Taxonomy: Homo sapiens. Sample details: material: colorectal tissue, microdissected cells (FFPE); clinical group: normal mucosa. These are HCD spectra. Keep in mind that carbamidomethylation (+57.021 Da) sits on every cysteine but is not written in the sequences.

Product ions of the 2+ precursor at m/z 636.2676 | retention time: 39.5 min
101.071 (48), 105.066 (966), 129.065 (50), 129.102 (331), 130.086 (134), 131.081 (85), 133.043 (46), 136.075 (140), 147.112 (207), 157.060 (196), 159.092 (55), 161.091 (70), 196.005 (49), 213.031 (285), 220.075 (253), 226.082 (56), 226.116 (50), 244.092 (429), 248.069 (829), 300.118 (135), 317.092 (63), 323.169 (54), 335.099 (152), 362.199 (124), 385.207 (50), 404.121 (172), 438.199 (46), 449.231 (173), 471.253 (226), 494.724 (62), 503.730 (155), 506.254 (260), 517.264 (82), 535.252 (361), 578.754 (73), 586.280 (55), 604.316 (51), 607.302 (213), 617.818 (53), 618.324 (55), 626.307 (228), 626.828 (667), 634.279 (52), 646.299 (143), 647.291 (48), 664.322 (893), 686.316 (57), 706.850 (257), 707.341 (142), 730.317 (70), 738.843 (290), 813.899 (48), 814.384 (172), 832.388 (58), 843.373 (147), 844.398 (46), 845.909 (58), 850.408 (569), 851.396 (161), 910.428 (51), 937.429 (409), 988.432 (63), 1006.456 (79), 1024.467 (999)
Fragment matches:
* 1024.47 = y10
* 664.32 = y7
* 248.07 = b2
* 850.41 = y8
* 937.43 = y9
* 129.10 = y1-H2O
* 506.25 = y5
* 220.08 = a2
* 607.30 = y6
* 147.11 = y1
* 449.23 = y4
* 404.12 = b4-H2O
* 503.73 = y10-H2O^2
* 335.10 = b3
* 130.09 = y1-NH3
* 362.20 = y3
* 1006.46 = y10-H2O
* 317.09 = b3-H2O
* 832.39 = y8-H2O
* 159.09 = immonium W
* 647.29 = y7-NH3
* 133.04 = immonium C(cam)
Candidates:
1) SCSSWGTGSTNK [99%]
Formula: C50H78N16O21S
Precursor mass error: -3.3 ppm
Protein match: Ubiquitin-like modifier-activating enzyme 6 (UBA6, A0AVT1)
Residues: 16-27
Species: Homo sapiens
Precursor neutral mass: 1270.521 Da